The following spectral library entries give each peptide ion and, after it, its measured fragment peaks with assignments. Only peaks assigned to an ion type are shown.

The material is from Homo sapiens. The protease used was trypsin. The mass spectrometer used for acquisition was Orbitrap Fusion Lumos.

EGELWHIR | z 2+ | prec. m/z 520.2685
102.054 14 a1
110.071 14 imm. H
159.076 8 a2
159.091 24 imm. W
169.060 15 b2-H2O
175.118 34 y1
187.071 14 b2
215.139 6 internal EL-CO
243.134 5 internal EL
288.203 34 y2
297.661 4 y4-NH3²⁺
298.103 20 b3-H2O
306.174 15 y4²⁺
316.114 26 b3
362.716 12 y5²⁺
408.234 5 y3-NH3
411.187 8 b4-H2O
418.231 6 y6-H2O²⁺
425.262 95 y3
455.749 12 y7²⁺
511.264 48 precursor-H2O²⁺
594.313 6 y4-NH3
597.265 7 b5-H2O
611.341 100 y4
724.424 40 y5
853.466 12 y6
910.487 14 y7
Confidence in the match: 99%

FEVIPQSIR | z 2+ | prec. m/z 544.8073
120.080 22 imm. F
175.118 6 y1
185.164 7 internal VI-CO
201.123 2 internal SI
213.159 5 internal VI
226.118 1 internal PQ
229.118 2 internal EV
249.123 31 a2
277.118 67 b2
300.677 9 y5²⁺
375.235 2 y3
376.187 29 b3
503.295 2 y4
583.320 4 y5-NH3
600.346 100 y5
713.430 27 y6
812.498 48 y7
923.525 1 y8-H2O
941.538 6 y8
Confidence in the match: 99%

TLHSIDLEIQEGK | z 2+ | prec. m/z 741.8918
129.102 98 y1-H2O
130.086 20 y1-NH3
147.113 42 y1
187.144 26 a2
204.134 47 y2
315.169 28 y3-H2O
333.180 28 y3
352.200 67 b3
400.224 29 y7-NH3²⁺
421.219 31 b4-H2O
439.234 27 b4
444.211 27 y4-NH3
461.241 21 y4
574.328 24 y5
625.830 31 y11-H2O²⁺
626.329 32 y11-NH3²⁺
634.833 75 y11²⁺
733.399 19 precursor-NH3²⁺
909.469 26 b8
931.498 33 y8
1044.564 32 y9
1131.606 100 y10
Confidence in the match: 99%